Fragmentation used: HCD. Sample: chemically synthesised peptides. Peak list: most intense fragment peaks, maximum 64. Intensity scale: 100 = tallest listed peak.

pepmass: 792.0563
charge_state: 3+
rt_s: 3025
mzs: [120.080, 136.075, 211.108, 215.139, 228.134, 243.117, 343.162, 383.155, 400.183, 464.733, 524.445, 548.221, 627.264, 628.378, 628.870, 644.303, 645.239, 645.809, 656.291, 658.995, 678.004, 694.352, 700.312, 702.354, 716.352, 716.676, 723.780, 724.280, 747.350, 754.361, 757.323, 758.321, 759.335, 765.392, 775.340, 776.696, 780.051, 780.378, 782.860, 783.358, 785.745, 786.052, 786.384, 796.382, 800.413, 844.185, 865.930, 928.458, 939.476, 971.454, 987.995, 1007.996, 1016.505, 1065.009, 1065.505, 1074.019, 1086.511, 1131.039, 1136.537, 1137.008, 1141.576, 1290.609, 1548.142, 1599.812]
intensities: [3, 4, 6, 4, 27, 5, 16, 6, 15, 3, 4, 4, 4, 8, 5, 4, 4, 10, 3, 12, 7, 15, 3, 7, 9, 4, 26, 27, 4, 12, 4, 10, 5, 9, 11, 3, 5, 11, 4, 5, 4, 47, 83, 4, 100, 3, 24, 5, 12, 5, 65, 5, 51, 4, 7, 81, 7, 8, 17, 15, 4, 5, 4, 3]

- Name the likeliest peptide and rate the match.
  LNDGPFMPVLGFGTYAPDHTPK (prob. 99%)

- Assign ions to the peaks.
  * 694.352 = y6
* 765.392 = y7
* 928.458 = y8
* 464.733 = y8++
* 1086.511 = y10
* 1290.609 = y12
* 645.809 = y12++
* 702.354 = y13++
* 1599.812 = y15
* 800.413 = y15++
* 865.930 = y16++
* 939.476 = y17++
* 987.995 = y18++
* 1016.505 = y19++
* 678.004 = y19+++
* 1074.019 = y20++
* 716.352 = y20+++
* 1131.039 = y21++
* 754.361 = y21+++
* 228.134 = b2
* 343.162 = b3
* 400.183 = b4
* 644.303 = b6
* 775.340 = b7
* 971.454 = b9
* 1141.576 = b11
* 1007.996 = y19-NH3++
* 1065.009 = y20-H2O++
* 1065.505 = y20-NH3++
* 211.108 = b2-NH3
* 383.155 = b4-NH3
* 757.323 = b7-H2O
* 758.321 = b7-NH3
* 747.350 = a7
* 786.052 = prec-H2O+++
* 786.384 = prec-NH3+++
* 120.080 = F immonium
* 136.075 = Y immonium